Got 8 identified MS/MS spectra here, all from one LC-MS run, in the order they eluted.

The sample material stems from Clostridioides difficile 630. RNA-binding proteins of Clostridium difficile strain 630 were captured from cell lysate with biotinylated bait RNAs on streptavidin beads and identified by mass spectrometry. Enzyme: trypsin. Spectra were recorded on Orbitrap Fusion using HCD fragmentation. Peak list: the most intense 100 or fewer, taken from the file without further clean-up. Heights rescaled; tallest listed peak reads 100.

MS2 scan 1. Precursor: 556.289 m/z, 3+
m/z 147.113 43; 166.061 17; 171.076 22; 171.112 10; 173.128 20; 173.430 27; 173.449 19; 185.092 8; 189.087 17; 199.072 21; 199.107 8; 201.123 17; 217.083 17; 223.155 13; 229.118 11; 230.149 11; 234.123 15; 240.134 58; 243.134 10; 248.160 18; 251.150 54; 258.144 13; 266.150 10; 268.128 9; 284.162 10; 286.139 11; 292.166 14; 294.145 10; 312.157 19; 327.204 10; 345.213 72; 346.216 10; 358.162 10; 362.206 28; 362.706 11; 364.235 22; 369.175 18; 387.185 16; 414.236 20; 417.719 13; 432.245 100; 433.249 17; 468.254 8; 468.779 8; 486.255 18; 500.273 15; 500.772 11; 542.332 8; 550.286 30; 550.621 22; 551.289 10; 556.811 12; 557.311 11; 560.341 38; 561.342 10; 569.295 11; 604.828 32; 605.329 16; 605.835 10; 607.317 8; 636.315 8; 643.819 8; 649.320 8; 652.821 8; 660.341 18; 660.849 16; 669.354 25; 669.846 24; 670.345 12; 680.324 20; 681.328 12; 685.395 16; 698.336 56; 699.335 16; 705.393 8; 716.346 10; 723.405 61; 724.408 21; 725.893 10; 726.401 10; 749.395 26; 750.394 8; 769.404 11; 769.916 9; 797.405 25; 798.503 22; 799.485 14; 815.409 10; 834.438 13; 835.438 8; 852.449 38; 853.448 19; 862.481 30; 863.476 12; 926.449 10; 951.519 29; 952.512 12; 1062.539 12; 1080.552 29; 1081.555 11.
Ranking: {"ESIEKEVEYKSPTK": "99%"}
Elemental formula: C73H119N17O27
Backbone bonds with an ion: 13 of 13
Organism: Clostridioides difficile
Precursor neutral mass: 1665.845 Da
Fragment annotation: 147.113 y1, 171.112 internal PT-CO, 173.128 internal SI-CO, 185.092 internal SP, 189.087 a2, 199.072 b2-H2O, 199.107 internal PT, 201.123 internal SI, 217.083 b2, 229.118 internal EV, 230.149 y2-H2O, 240.134 internal EK-H2O, 243.134 internal IE, 248.160 y2, 258.144 internal EK, 268.128 internal SPT-H2O, 286.139 internal SPT, 292.166 internal YK, 312.157 b3-H2O, 327.204 y3-H2O, 345.213 y3, 346.216 y3 iso1, 358.162 internal EVE, 362.206 y6²⁺, 362.706 y6²⁺ iso1, 369.175 internal EKE-H2O, 387.185 internal EKE, 414.236 y4-H2O, 417.719 y7-H2O²⁺, 432.245 y4, 433.249 y4 iso1, 486.255 internal EKEV, 500.273 internal IEKE, 542.332 y5-H2O, 550.286 prec-H2O³⁺, 550.621 prec-H2O³⁺ iso1, 560.341 y5, 561.342 y5 iso1, 569.295 b5-H2O, 604.828 y10²⁺, 605.329 y10²⁺ iso1, 605.835 y10²⁺ iso2, 652.821 b11-H2O²⁺, 660.341 y11-H2O²⁺, 660.849 y11-H2O²⁺ iso1, 669.354 y11²⁺, 698.336 b6-H2O, 699.335 b6-H2O iso1, 705.393 y6-H2O, 716.346 b6, 723.405 y6, 724.408 y6 iso1, 725.893 y12²⁺, 726.401 y12²⁺ iso1, 769.404 y13²⁺, 797.405 b7-H2O, 815.409 b7, 834.438 y7-H2O, 835.438 y7-H2O iso1, 852.449 y7, 853.448 y7 iso1, 926.449 b8-H2O, 951.519 y8, 1062.539 y9-H2O, 1080.552 y9, 1081.555 y9 iso1

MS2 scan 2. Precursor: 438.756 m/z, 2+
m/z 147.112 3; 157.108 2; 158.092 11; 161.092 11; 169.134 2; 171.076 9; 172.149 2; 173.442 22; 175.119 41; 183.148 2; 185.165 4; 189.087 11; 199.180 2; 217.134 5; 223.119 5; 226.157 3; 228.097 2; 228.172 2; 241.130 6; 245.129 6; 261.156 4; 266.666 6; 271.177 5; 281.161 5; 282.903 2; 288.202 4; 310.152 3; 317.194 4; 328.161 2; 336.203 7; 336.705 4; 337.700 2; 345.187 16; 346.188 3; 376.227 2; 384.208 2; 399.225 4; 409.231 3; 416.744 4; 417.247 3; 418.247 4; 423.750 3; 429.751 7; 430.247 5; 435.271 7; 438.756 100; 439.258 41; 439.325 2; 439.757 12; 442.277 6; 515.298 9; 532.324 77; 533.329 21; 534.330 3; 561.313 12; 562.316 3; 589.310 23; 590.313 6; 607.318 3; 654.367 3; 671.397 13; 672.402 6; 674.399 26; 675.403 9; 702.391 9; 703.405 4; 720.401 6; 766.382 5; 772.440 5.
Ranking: {"STRPFLR": "98%"}
Elemental formula: C39H65N13O10
Backbone bonds with an ion: 5 of 6
Organism: Clostridioides difficile
Precursor neutral mass: 875.497 Da
Fragment annotation: 157.108 y1-H2O, 158.092 y1-NH3, 161.092 a2, 171.076 b2-H2O, 175.119 y1, 189.087 b2, 217.134 internal PF-CO, 245.129 internal PF, 266.666 y4²⁺, 271.177 y2-NH3, 288.202 y2, 317.194 a3, 328.161 b3-NH3, 336.203 y5-NH3²⁺, 336.705 y5-NH3²⁺ iso1, 345.187 b3, 346.188 b3 iso1, 418.247 y3-NH3, 429.751 prec-H2O²⁺, 435.271 y3, 438.756 prec²⁺, 439.258 prec²⁺ iso1, 439.757 prec²⁺ iso2, 515.298 y4-NH3, 532.324 y4, 533.329 y4 iso1, 534.330 y4 iso2, 561.313 a5, 562.316 a5 iso1, 589.310 b5, 590.313 b5 iso1, 671.397 y5-NH3, 672.402 y5-NH3 iso1, 674.399 a6, 675.403 a6 iso1, 702.391 b6, 772.440 y6-NH3

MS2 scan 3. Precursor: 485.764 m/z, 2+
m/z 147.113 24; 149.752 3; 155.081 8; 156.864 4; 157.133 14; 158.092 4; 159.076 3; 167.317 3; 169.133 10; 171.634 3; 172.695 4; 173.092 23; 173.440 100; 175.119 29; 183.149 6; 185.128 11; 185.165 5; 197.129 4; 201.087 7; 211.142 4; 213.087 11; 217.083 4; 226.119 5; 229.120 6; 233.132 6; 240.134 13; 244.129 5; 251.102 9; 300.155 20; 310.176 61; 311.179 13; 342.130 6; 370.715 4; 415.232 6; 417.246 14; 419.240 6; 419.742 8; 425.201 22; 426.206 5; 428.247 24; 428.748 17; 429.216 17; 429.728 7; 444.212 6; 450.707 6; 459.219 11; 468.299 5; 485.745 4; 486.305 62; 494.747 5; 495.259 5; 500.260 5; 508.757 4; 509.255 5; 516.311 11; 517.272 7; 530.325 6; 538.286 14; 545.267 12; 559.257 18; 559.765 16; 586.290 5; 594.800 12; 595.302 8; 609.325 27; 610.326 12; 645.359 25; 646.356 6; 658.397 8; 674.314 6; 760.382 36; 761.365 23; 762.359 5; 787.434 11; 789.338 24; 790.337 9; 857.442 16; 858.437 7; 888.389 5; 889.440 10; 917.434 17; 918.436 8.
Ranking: {"LPDEVIER": "99%"}
Elemental formula: C42H71N11O15
Backbone bonds with an ion: 6 of 7
Organism: Clostridioides difficile
Precursor neutral mass: 969.513 Da
Fragment annotation: 158.092 y1-NH3, 175.119 y1, 183.149 a2, 211.142 b2, 417.246 y3, 429.216 y7²⁺, 516.311 y4, 645.359 y5, 760.382 y6, 857.442 y7

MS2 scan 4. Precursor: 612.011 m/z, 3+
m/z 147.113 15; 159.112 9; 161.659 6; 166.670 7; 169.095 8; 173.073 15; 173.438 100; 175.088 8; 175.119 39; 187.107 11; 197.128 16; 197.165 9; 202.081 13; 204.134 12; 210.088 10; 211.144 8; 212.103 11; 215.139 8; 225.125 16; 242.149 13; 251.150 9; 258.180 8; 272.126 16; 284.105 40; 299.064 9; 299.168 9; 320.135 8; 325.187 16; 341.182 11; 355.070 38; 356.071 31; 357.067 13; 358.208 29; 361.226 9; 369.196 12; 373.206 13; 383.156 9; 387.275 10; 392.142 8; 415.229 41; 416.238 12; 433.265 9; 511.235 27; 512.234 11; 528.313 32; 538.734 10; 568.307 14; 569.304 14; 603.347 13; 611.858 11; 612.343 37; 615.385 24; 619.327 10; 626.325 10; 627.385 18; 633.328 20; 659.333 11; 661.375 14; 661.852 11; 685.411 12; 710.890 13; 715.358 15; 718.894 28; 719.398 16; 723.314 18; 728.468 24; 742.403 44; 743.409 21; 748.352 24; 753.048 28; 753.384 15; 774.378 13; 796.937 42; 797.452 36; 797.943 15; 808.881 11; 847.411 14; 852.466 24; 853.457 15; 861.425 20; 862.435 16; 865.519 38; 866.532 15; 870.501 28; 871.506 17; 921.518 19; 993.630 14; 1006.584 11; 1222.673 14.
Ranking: {"LQGVDVNDKHIEVIVR": "99%"}
Elemental formula: C80H136N24O25
Backbone bonds with an ion: 11 of 15
Organism: Clostridioides difficile
Precursor neutral mass: 1833.011 Da
Fragment annotation: 175.119 y1, 225.125 b2-NH3, 242.149 b2, 272.126 internal GVD, 299.168 b3, 387.275 y3, 433.265 y7²⁺, 603.347 y10-NH3²⁺, 615.385 y5, 661.375 y11²⁺, 718.894 y12²⁺, 719.398 y12²⁺ iso1, 728.468 y6, 796.937 y14²⁺, 852.466 y15-NH3²⁺, 865.519 y7, 993.630 y8, 1222.673 y10

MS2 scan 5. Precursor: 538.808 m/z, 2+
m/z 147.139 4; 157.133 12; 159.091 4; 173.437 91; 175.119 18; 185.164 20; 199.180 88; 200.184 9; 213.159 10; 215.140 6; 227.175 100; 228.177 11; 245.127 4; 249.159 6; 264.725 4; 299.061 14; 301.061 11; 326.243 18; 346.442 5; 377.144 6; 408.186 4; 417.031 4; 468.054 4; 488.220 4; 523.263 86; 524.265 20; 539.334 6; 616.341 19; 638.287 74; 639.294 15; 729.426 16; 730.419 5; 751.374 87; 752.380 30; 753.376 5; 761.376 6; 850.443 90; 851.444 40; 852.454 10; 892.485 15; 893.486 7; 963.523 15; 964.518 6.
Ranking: {"ILVIDGGFSR": "99%"}
Elemental formula: C49H81N13O14
Backbone bonds with an ion: 6 of 9
Organism: Clostridioides difficile
Precursor neutral mass: 1075.601 Da
Fragment annotation: 175.119 y1, 185.164 internal LV-CO, 199.180 a2, 200.184 a2 iso1, 213.159 internal LV, 227.175 b2, 228.177 b2 iso1, 245.127 y2-NH3, 326.243 b3, 377.144 internal DGGF, 523.263 y5, 524.265 y5 iso1, 638.287 y6, 639.294 y6 iso1, 751.374 y7, 752.380 y7 iso1, 753.376 y7 iso2, 850.443 y8, 851.444 y8 iso1, 852.454 y8 iso2, 963.523 y9, 964.518 y9 iso1

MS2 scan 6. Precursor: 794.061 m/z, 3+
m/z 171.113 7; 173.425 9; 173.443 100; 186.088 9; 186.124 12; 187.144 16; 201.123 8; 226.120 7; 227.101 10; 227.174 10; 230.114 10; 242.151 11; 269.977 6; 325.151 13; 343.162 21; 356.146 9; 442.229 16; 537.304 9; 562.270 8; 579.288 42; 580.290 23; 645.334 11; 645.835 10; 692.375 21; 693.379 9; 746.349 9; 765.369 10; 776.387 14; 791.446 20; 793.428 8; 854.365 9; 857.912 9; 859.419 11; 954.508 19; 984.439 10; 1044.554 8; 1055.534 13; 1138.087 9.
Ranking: {"EVNVIPEEGETQTYVIPYGSR": "90%"}
Elemental formula: C105H162N26O37
Backbone bonds with an ion: 7 of 20
Organism: Clostridioides difficile
Precursor neutral mass: 2379.161 Da
Fragment annotation: 201.123 a2, 325.151 b3-H2O, 343.162 b3, 356.146 internal PEE, 442.229 b4, 537.304 b5-H2O, 562.270 y5-NH3, 579.288 y5, 580.290 y5 iso1, 692.375 y6, 693.379 y6 iso1, 791.446 y7, 954.508 y8, 1055.534 y9

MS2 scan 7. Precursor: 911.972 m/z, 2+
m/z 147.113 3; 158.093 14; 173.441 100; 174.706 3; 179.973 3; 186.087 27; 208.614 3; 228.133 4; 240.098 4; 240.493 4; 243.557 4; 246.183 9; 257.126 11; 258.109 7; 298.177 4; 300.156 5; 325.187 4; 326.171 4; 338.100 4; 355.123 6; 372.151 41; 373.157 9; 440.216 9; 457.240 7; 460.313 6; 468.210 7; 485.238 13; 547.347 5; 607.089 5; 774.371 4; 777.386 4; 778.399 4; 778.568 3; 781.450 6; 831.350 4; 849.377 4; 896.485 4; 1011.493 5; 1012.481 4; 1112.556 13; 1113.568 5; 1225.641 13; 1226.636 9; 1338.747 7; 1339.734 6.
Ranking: {"NAADIILTDDSFSTIVK": "99%"}
Elemental formula: C80H131N19O29
Backbone bonds with an ion: 13 of 16
Organism: Clostridioides difficile
Precursor neutral mass: 1821.929 Da
Fragment annotation: 147.113 y1, 158.093 a2, 186.087 b2, 240.098 b3-NH3, 246.183 y2, 257.126 b3, 258.109 internal AAD, 300.156 internal ADI, 355.123 b4-NH3, 372.151 b4, 373.157 b4 iso1, 457.240 a5, 460.313 y4, 468.210 b5-NH3, 485.238 b5, 547.347 y5, 781.450 y7, 896.485 y8, 1011.493 y9, 1112.556 y10, 1113.568 y10 iso1, 1225.641 y11, 1226.636 y11 iso1

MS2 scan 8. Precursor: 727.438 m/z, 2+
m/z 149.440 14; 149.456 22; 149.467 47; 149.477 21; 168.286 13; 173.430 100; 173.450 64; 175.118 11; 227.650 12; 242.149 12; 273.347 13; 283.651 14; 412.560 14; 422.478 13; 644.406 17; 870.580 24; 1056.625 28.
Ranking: {"GVLQADIILVGISR": "90%"}
Elemental formula: C65H116N18O19
Backbone bonds with an ion: 4 of 13
Organism: Clostridioides difficile
Precursor neutral mass: 1452.861 Da
Fragment annotation: 175.118 y1, 644.406 y6, 870.580 y8, 1056.625 y10